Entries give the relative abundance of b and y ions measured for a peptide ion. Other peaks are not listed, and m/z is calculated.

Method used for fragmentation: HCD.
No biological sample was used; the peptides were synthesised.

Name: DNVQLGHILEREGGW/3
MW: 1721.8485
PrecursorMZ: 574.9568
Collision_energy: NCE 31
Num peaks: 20
205.097 112 y1+
230.077 999 b2+
262.119 41 y2+
329.146 255 b3+
457.204 20 b4+
548.780 275 y9++
577.291 377 y10++
604.284 102 y5+
633.833 520 y11++
697.862 255 y12++
702.865 71 b12++
733.326 214 y6+
747.397 398 y13++
759.887 10 b14++
804.418 41 y14++
846.410 469 y7+
959.495 275 y8+
1096.553 41 y9+
1153.575 92 y10+
1266.659 31 y11+

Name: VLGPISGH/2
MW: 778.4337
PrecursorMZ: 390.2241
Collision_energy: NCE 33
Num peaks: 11
156.077 799 y1+
213.098 509 y2+
213.160 270 b2+
255.637 340 y5++
270.181 50 b3+
284.148 50 y6++
300.130 999 y3+
413.214 260 y4+
510.267 250 y5+
567.289 799 y6+
680.373 170 y7+

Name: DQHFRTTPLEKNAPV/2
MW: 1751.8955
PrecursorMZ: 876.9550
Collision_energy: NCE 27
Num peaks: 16
215.139 234 y2+
286.176 42 y3+
528.314 42 y5+
613.302 85 b10++
677.349 106 b11++
734.371 298 b12++
755.412 42 y13++
769.889 999 b13++
818.416 42 b14++
819.442 128 y14++
867.493 42 y8+
886.417 106 b7+
1096.553 64 b9+
1225.596 106 b10+
1353.691 64 b11+
1538.771 42 b13+

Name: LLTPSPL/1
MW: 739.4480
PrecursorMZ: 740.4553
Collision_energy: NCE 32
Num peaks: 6
227.175 130 b2+
229.155 999 y2+
316.187 120 y3+
328.223 90 b3+
413.239 350 y4+
514.287 100 y5+

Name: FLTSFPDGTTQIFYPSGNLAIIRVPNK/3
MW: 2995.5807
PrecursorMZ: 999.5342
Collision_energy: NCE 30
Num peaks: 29
147.113 23 y1+
261.160 368 b2+
358.208 126 y3+
362.207 115 b3+
449.239 23 b4+
457.277 23 y4+
596.308 57 b5+
613.378 126 y5+
689.912 276 y13++
726.462 92 y6+
771.444 80 y14++
839.546 115 y7+
844.978 69 y15++
901.520 23 y16++
910.583 115 y8+
965.549 23 y17++
1016.073 23 y18++
1095.108 149 y20++
1152.621 69 y21++
1194.732 57 y11+
1201.147 999 y22++
1274.682 92 y23++
1281.764 46 y12+
1318.198 57 y24++
1320.197 46 b24++
1368.723 80 y25++
1378.817 712 y13+
1541.880 184 y14+
1688.948 103 y15+

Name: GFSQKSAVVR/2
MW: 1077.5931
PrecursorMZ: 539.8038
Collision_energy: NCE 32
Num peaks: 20
175.119 230 y1+
205.097 323 b2+
274.187 92 y2+
292.129 108 b3+
330.214 92 y6++
373.256 61 y3+
394.243 46 y7++
420.188 15 b4+
437.759 569 y8++
444.293 200 y4+
511.293 123 y9++
531.325 999 y5+
548.283 15 b5+
635.315 46 b6+
659.420 661 y6+
706.352 15 b7+
787.478 184 y7+
805.420 46 b8+
874.510 338 y8+
904.489 15 b9+

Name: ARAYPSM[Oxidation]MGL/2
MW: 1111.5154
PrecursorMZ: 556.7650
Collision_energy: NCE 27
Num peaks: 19
132.102 150 y1+
189.123 370 y2+
228.146 20 b2+
280.153 30 b5++
299.183 30 b3+
320.164 250 y3+
323.669 10 b6++
397.187 200 b7++
462.246 569 b4+
462.707 70 b8++
467.199 40 y4+
491.218 160 b9++
554.231 20 y5+
559.299 40 b5+
646.331 190 b6+
651.284 260 y6+
793.366 999 b7+
924.407 360 b8+
981.428 280 b9+

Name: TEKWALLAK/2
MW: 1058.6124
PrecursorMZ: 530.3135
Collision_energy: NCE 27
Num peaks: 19
147.113 310 y1+
218.150 310 y2+
231.098 400 b2+
331.234 130 y3+
359.193 110 b3+
415.268 999 y7++
421.742 20 b7++
444.318 100 y4+
457.261 10 b8++
479.790 170 y8++
515.355 360 y5+
545.272 140 b4+
616.309 70 b5+
701.434 969 y6+
729.393 120 b6+
829.529 659 y7+
842.477 140 b7+
913.514 140 b8+
958.572 30 y8+

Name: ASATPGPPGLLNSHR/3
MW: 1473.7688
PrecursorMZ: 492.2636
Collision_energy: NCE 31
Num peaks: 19
159.076 100 b2+
175.119 50 y1+
230.114 30 b3+
312.178 20 y2+
313.672 30 y5++
331.161 100 b4+
399.210 50 y3+
447.251 110 y8++
495.778 999 y9++
513.253 150 y4+
524.288 240 y10++
572.815 729 y11++
623.339 110 y12++
626.337 100 y5+
739.421 30 y6+
796.442 100 y7+
893.495 360 y8+
990.548 50 y9+
1047.569 80 y10+

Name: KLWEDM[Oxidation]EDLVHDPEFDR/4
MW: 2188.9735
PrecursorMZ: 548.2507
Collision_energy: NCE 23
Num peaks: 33
175.119 60 y1+
219.111 20 y3++
242.186 150 b2+
290.146 20 y2+
332.158 140 y5++
336.671 50 b5++
389.672 20 y6++
410.189 190 b6++
414.863 20 y10+++
428.266 190 b3+
437.214 190 y3+
458.201 200 y7++
474.710 90 b7++
506.889 180 y12+++
507.736 460 y8++
545.232 180 y13+++
557.308 170 b4+
564.278 629 y9++
566.257 20 y4+
588.246 20 y14+++
621.791 999 y10++
650.272 190 y15+++
663.310 230 y5+
672.335 370 b5+
686.312 749 y11++
759.830 70 y12++
764.343 60 b12++
778.337 100 y6+
819.371 190 b6+
877.391 50 b14++
915.396 70 y7+
948.413 30 b7+
1063.440 70 b8+